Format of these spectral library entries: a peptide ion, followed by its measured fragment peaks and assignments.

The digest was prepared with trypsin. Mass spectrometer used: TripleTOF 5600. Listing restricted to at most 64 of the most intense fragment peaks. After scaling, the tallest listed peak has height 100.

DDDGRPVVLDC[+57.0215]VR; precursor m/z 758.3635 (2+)
110.0711 86
141.0639 24
175.1156 35 y1
181.1060 19
195.0905 19
237.1268 24
244.1252 19
282.1407 39
300.1109 24
313.1613 27
323.1469 39
340.1718 27
366.1575 24
390.1981 16
391.1937 27
434.2115 51 y3
467.2310 16
485.2308 19
531.2236 39
599.2615 24
635.2813 24
642.2736 24
664.3275 30
700.8621 36 y12 2+
701.2797 32
728.2892 24
755.1520 41
819.4621 19
825.3561 35
831.4434 27
833.4190 27
839.3285 19
865.3374 17
866.4247 24
918.4562 27
929.5004 19
945.4584 24
957.5090 100 y8
1030.4283 19
1041.4987 27
1055.5453 19
1058.5198 24
1082.5254 25 b10
1083.4971 24
1113.5143 16
1128.4598 16
1145.4486 16
1156.5126 16
1170.6628 54 y10
1182.5806 16
1202.5275 20
1242.5454 16 b11
1266.5258 16
1354.6569 8
1354.7141 14
1477.6014 16
1537.5715 8
1537.6436 8
1592.7997 24
1611.7781 16
1856.6248 8
1911.8860 8
1915.8184 8
1962.7487 9
Confidence: highly likely, 95%

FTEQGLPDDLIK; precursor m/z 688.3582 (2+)
110.0713 3
120.0823 12 imm(F)
129.0681 3
147.1129 7 y1
176.1041 3
186.0892 3
195.0888 4
213.0875 4
221.1261 9 a2
231.1136 19 b2-H2O
240.1042 7
249.1221 10 b2
258.1120 4
297.1214 4
328.1163 29
359.1519 5 int. TEQ
360.1516 12 b3-H2O
365.1857 4
373.2650 7
382.2093 4
395.1896 5
413.2051 11
414.2011 6
417.1873 4
436.2219 4
441.1987 14 int. LPDD
488.3123 5 y4
491.2831 4
507.2269 4
546.2387 4
547.2621 7
554.2813 4 int. PDDLI
555.2970 4 y10-H2O 2+
564.2761 4
611.2942 4
641.2886 5
658.3286 6 b6-H2O
676.3239 4 b6
677.3444 11
680.3589 6
700.3834 100 y6
702.4012 6
732.5941 2
748.3896 7
776.3357 2
813.5248 2
814.4733 7
870.4882 16 y8
871.4960 23
872.4773 6
877.4230 3
981.5342 6 y9-NH3
982.5119 16
998.5522 4 y9
999.5588 10
1003.5583 4
1024.5315 2
1110.5890 3 y10-NH3
1128.5942 8
1162.5618 2
1229.6777 5
1230.5837 2
1376.7137 60
1376.8165 24
Confidence: almost certain, 99%

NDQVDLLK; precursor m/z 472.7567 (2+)
120.0760 21
129.1036 36 y1-H2O
130.0938 29
139.0506 21
147.1130 64 y1
175.1112 21
183.1106 50
184.0703 29
185.0525 21
201.1284 21
202.0816 22 a2
230.0792 36 b2
244.0925 21 int. DQ
263.1072 21
283.0899 29
326.1397 21
343.1616 36 int. DQV
355.1093 21
360.1215 21
373.2778 43 y3
395.1485 21
411.2226 43
455.7315 21
488.3005 64 y4
493.7396 14
498.3147 14
571.2469 20
587.3754 71 y5
627.3041 14
641.8599 14
697.4200 21 y6-H2O
698.4045 100 y6-NH3
701.3276 14
715.4437 43 y6
747.3329 7
747.3793 7
781.3793 14 b7-NH3
830.4596 43 y7
840.4452 88
927.4805 7
1049.5110 7
1106.4867 8
Confidence: almost certain, 98%

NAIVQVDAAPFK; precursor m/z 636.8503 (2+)
131.0713 3
133.0862 43
141.0667 2
147.1119 1 y1
158.0903 7 a2
175.0989 4
177.1110 18
186.0867 9 b2
200.1386 5 int. VQ-CO
217.1337 3 int. PF-CO
219.1209 2
221.1384 8
228.1332 5 int. VQ
240.1360 4
245.1270 3 int. PF
254.1522 2
265.1648 6
271.1755 2 a3
281.1645 2 b3-H2O
282.1452 2 b3-NH3
294.1791 5 y2
299.1725 25 b3
309.1909 6
311.1890 2
327.2007 2 int. VQV
343.1648 2
353.2169 5
371.2263 2
391.2328 23 y3
397.2426 3
398.2384 3 b4
414.1968 2 int. QVDA
440.2132 1
441.2674 3
459.2786 2
461.2476 2
462.2691 5 y4
503.3077 4
526.2921 2 b5
529.3135 2
533.3049 5 y5
544.3099 1 y10 2+
547.3304 4
589.2939 4
591.3566 100
625.3648 2 b6
634.3615 3
648.3298 8 y6
702.3848 8
747.4031 10 y7
815.4681 4
853.3959 2
857.4451 2 y8-H2O
858.4343 5 y8-NH3
865.4395 1 b9-NH3
875.4633 20 y8
882.4631 2 b9
944.5103 5
974.5280 48 y9
1001.5110 2
1045.5593 16
1059.5602 2
1087.6157 10 y10
1168.6305 3
Confidence: almost certain, 99%